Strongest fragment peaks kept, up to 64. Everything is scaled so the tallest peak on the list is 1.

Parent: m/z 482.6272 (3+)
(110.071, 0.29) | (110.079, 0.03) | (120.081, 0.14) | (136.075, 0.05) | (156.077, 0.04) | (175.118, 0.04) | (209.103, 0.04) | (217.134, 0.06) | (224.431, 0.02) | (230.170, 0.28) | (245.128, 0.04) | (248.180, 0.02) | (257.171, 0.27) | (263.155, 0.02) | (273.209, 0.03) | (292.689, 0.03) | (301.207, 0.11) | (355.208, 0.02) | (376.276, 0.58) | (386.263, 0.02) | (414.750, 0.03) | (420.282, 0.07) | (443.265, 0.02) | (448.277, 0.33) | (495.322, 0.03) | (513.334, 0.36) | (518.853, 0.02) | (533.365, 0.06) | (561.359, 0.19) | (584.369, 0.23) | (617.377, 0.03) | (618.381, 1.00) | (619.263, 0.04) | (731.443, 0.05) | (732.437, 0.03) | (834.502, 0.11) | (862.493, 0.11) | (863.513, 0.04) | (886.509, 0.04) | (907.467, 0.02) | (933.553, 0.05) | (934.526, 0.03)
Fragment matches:
b4 618.381
y1 376.276
y2 513.334
b2 448.277
immonium H 110.071
cleaved tag 230.170
y2^2 257.171
y3 584.369
b3 561.359
immonium F 120.081
b1 301.207
a2 420.282
internal PF-CO 217.134
a3 533.365
y4 731.443
internal PF 245.128
internal AH 209.103
y5^2 414.750
y3^2 292.689
a1 273.209
y2-H2O 495.322
y6^2 443.265
Best match: (tmt)-AFLGPFAHK(tmt) - 99%
Modifications: a TMT 6/10/11-plex tag on the N-terminus and a TMT 6/10/11-plex tag on K9 | Chemical formula: C65[13C]8H110N14[15N]2O14 | Protein: Semaphorin-3B (SEMA3B, Q13214) | Location: 350-358 | Taxon: Homo sapiens | Precursor neutral mass: 1444.860 Da

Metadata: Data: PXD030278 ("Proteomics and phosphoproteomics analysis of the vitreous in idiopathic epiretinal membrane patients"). The sample was taken from Homo sapiens. Recorded for this sample: material: vitreous humor. Digestion protease: trypsin. Run on Orbitrap Exploris 480, fragmented with HCD.